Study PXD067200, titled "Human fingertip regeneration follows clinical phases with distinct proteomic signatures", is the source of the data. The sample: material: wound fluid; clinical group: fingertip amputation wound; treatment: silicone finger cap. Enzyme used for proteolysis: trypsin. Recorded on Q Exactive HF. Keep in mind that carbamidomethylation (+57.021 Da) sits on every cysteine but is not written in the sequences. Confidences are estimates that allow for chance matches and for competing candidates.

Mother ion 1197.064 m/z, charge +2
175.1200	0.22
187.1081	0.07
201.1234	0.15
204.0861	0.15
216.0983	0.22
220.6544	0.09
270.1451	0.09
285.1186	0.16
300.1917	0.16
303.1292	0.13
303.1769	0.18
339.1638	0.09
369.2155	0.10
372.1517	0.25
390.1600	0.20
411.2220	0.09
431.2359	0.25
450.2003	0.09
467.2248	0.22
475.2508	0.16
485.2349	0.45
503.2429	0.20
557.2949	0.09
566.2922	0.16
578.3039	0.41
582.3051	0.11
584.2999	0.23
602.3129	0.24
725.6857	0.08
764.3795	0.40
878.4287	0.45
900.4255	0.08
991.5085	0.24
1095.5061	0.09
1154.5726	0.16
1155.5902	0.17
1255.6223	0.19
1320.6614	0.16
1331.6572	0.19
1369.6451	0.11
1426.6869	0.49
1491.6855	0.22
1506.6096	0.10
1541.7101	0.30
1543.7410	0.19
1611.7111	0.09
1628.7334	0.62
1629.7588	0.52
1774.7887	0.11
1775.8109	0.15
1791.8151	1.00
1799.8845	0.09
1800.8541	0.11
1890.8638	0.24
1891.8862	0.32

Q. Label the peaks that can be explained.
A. y1 175.1200; internal SL 201.1234; internal SQ 216.0983; b3-H2O 285.1186; internal SLV 300.1917; b3 303.1292; y2 303.1769; b4-H2O 372.1517; b4 390.1600; y3 431.2359; a5 475.2508; b5-H2O 485.2349; b5 503.2429; y4 578.3039; b6-H2O 584.2999; b6 602.3129; y5 764.3795; y6 878.4287; y7 991.5085; y8 1154.5726; y9 1255.6223; y10 1369.6451; y11 1426.6869; y12 1541.7101; b15-H2O 1611.7111; y13 1628.7334; b15 1629.7588; y14-NH3 1774.7887; y14 1791.8151; y15 1890.8638

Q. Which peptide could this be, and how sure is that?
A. SSQSLVYSDGNTYLNWFQQR
Certainty: 0.99
Also possible: none

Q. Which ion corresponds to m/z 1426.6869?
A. Peak at m/z 1426.6869, assigned y11: the last 11 residues (GNTYLNWFQQR), charge 1+.

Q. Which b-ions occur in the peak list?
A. b3, b4, b5, b6 and b15.

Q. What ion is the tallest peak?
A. The ion y14 gives the peak at m/z 1791.8151; it corresponds to the last 14 residues (YSDGNTYLNWFQQR), charge 1+.